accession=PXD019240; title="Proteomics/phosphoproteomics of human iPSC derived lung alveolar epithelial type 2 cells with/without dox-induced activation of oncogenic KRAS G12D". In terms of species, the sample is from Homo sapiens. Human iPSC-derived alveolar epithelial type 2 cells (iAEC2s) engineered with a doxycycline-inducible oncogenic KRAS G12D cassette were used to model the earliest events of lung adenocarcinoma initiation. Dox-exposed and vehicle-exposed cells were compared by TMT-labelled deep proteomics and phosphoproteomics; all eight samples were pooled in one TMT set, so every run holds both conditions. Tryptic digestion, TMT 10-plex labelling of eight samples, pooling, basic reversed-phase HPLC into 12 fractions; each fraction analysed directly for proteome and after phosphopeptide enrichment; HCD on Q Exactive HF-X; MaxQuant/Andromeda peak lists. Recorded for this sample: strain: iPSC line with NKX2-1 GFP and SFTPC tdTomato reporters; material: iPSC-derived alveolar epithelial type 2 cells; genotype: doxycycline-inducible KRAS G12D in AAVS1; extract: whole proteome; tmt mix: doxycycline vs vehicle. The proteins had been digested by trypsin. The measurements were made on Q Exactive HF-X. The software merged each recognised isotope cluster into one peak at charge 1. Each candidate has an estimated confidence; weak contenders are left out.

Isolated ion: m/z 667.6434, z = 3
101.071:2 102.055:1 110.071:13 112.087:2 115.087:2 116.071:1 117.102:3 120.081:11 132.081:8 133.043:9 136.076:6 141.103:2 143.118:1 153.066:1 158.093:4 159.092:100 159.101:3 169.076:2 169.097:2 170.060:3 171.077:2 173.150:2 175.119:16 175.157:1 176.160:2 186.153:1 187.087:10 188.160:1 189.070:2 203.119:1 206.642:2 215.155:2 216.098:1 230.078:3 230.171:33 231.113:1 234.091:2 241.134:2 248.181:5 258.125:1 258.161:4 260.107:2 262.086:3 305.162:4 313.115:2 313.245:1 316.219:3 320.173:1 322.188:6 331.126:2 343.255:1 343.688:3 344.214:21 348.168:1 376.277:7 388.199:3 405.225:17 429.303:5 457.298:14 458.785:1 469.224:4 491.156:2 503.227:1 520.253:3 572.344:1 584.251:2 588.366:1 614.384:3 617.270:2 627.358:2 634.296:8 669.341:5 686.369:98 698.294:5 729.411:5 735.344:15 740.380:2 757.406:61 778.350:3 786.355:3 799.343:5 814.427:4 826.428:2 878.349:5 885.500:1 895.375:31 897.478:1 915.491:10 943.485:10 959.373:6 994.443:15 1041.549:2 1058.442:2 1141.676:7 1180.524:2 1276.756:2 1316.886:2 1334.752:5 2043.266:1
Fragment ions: 175.12 -> y1, 322.19 -> y2, 469.22 -> y3, 584.25 -> y4, 698.29 -> y5, 799.34 -> y6, 959.37 -> y7, 1058.44 -> y8, 344.21 -> b1, 457.30 -> b2, 686.37 -> b4, 757.41 -> b5, 943.49 -> b6, 158.09 -> y1-NH3, 305.16 -> y2-NH3, 405.23 -> y3-CH4SO, 520.25 -> y4-CH4SO, 634.30 -> y5-CH4SO, 735.34 -> y6-CH4SO, 895.38 -> y7-CH4SO, 994.44 -> y8-CH4SO, 1180.52 -> y9-CH4SO, 669.34 -> b4-NH3, 740.38 -> b5-NH3, 316.22 -> a1, 429.30 -> a2, 729.41 -> a5, 915.49 -> a6, 216.10 -> internal-TN, 230.08 -> internal-ND, 234.09 -> internal-C[+57.0215]T-CO, 258.13 -> internal-AW, 260.11 -> internal-VC[+57.0215], 262.09 -> internal-C[+57.0215]T, 313.12 -> internal-TND-H2O, 331.13 -> internal-TND, 491.16 -> internal-C[+57.0215]TND, 112.09 -> Imm-R-NH3, 120.08 -> Imm-F, 133.04 -> Imm-C(cam), 159.09 -> Imm-W, 230.17 -> intact tag
Ranking:
#1 [+229.1629]-NINDAWVC[+57.0215]TNDM[+15.9949]FR: 99%
Molecular formula: C82[13C]4H130N23[15N]O27S2
Theoretical neutral mass: 1999.9083 Da
Precursor mass error: +0.0 ppm
Backbone bonds with an ion: 12 of 13
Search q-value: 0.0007
Organism: Homo sapiens
Residues the ladder does not order: N3-D4